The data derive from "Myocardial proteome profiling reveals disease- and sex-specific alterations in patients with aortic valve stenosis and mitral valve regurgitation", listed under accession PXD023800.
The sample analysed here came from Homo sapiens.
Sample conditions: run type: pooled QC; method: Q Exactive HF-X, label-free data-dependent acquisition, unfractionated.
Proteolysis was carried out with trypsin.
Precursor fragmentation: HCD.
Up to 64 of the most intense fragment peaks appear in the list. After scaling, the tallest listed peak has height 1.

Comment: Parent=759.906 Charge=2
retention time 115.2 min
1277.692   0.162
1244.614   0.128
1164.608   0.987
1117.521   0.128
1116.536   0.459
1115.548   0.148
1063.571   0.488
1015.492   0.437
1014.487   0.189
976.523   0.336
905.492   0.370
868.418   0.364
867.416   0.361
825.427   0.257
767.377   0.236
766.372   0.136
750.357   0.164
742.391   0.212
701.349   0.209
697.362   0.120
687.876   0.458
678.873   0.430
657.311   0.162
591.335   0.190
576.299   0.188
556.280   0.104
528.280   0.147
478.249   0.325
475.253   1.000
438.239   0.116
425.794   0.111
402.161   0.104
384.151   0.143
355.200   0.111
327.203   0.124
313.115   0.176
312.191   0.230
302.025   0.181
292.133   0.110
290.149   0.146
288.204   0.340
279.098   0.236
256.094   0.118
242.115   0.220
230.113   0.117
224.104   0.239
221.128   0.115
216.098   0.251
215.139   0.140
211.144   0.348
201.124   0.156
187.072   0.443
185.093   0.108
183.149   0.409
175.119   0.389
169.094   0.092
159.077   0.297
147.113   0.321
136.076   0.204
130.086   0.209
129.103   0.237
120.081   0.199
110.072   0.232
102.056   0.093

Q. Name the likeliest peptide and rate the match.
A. {"GSPLTSASQVLTTEK": "99%"}

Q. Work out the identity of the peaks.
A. {"102.056": "Imm-E", "129.103": "y1-H2O", "130.086": "y1-NH3", "147.113": "y1", "224.104": "b3-H2O", "242.115": "b3", "312.191": "int. PLT", "327.203": "a4", "355.200": "b4", "438.239": "b5-H2O", "478.249": "y4", "591.335": "y5", "678.873": "y13-H2O^2", "687.876": "y13^2", "701.349": "b8", "905.492": "y8", "976.523": "y9", "1063.571": "y10", "1164.608": "y11", "1277.692": "y12"}